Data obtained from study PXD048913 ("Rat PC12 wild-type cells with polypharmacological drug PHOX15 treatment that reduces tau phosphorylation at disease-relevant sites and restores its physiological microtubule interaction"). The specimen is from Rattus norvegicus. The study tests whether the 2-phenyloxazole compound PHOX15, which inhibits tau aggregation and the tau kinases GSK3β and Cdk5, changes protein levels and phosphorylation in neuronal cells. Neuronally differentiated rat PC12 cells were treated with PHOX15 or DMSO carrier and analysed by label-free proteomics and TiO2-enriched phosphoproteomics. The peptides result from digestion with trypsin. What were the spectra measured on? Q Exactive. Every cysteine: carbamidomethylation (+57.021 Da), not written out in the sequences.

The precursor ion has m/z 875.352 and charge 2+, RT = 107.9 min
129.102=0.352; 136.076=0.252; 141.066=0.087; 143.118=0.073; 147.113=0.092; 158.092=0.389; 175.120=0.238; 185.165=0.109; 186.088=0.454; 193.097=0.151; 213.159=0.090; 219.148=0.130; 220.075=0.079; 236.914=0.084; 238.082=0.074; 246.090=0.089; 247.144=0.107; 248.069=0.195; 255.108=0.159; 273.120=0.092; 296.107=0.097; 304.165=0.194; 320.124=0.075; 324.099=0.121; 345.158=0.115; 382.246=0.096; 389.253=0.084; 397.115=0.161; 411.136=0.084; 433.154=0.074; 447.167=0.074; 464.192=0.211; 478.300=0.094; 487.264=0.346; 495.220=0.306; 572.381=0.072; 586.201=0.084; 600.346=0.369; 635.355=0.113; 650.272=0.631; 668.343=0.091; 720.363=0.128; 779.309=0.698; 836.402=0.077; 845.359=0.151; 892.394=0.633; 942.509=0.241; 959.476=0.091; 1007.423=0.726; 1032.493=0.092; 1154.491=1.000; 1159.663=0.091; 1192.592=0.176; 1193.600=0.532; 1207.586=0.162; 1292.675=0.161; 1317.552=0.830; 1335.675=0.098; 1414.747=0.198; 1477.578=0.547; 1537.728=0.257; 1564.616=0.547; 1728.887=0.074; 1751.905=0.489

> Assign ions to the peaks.
175.120 [y1 +R] | 304.165 [y2 +E] | 464.192 [y3 +C] | 650.272 [y4 +W] | 779.309 [y5 +E] | 892.394 [y6 +I] | 1007.423 [y7 +D] | 1154.491 [y8 +F] | 1317.552 [y9 +Y] | 1477.578 [y10 +C] | 1564.616 [y11 +S] | 186.088 [b2 +NA] | 273.120 [b3 +S] | 433.154 [b4 +C] | 447.167 [y3-NH3] | 495.220 [y7-H2O 2+] | 255.108 [b3-H2O] | 158.092 [a2] | 220.075 [internal SC-CO] | 248.069 [internal SC] | 296.107 [internal CY-CO] | 324.099 [internal CY] | 411.136 [internal SCY] | 136.076 [Y immonium]

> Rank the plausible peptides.
NASCYFDIEWCER
ID confidence: 0.99

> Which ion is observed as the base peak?
m/z 1154.491, ion y8, the last 8 residues (FDIEWCER), charge 1+.

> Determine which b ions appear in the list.
b2, b3 and b4.